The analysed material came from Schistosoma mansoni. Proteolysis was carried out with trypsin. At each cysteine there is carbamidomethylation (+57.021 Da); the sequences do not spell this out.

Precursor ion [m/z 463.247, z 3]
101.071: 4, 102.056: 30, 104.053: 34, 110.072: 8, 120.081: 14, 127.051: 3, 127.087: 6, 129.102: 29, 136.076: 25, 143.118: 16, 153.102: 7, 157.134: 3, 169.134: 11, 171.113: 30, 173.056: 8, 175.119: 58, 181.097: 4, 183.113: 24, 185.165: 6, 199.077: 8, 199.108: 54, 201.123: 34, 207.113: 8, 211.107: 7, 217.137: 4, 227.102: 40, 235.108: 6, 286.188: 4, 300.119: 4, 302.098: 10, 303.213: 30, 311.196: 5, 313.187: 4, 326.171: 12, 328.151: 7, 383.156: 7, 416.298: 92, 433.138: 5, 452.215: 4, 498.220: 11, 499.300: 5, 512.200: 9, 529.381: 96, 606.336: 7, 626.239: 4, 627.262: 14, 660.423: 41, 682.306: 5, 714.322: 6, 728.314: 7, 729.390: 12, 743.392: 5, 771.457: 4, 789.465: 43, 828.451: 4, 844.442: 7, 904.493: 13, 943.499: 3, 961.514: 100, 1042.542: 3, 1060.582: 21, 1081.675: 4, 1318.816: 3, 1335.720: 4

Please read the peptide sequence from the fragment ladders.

Precursor m/z 463.247 at 3+ works out to 1386.719 Da neutral mass.

Starting from water plus a proton (19.018), the y series reads from the C-terminus:
y1 175.119: +156.101 = R
y2 303.213: +128.094 = K
y3 416.298: +113.085 = L/I
y4 529.381: +113.083 = L/I
y5 660.423: +131.042 = M
y6 789.465: +129.042 = E
y7 904.493: +115.028 = D
y8 961.514: +57.021 = G
y9 1060.582: +99.068 = V
Intact peptide (MH+) less the final y ion: 327.14 = an open gap

Start at 1.007 (a proton) and follow the b series from the N-terminus:
b2 199.108: +198.101 = a gap that fits P + T (order open)
b3 328.151: +129.043 = E
b? 728.314: +400.163 = an open gap

Sequence with mass gaps: <198.101>EVGDEMLLKR. L = Leu or Ile.

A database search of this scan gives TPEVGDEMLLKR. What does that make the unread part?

TP weighs 198.100, for the gap of 198.101.
Total: 1386.718 Da calculated, 1386.719 Da from the precursor.

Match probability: 99%
What each peak is:
- y(1), 175.119
- y(2), 303.213
- y(3), 416.298
- y(4), 529.381
- y(5), 660.423
- y(6), 789.465
- y(7), 904.493
- y(8), 961.514
- y(9), 1060.582
- b(2), 199.108
- b(3), 328.151
- b(7), 728.314
- y(2)-NH3, 286.188
- y(6)-H2O, 771.457
- y(8)-H2O, 943.499
- b(2)-H2O, 181.097
- a(2), 171.113
- internal-GD, 173.056
- internal-PE, 227.102
- internal-GDE, 302.098
- internal-PEV, 326.171
- internal-GDEM, 433.138
- internal-PEVGD, 498.220
- internal-PEVGDE, 627.262
- immonium E, 102.056
- immonium M, 104.053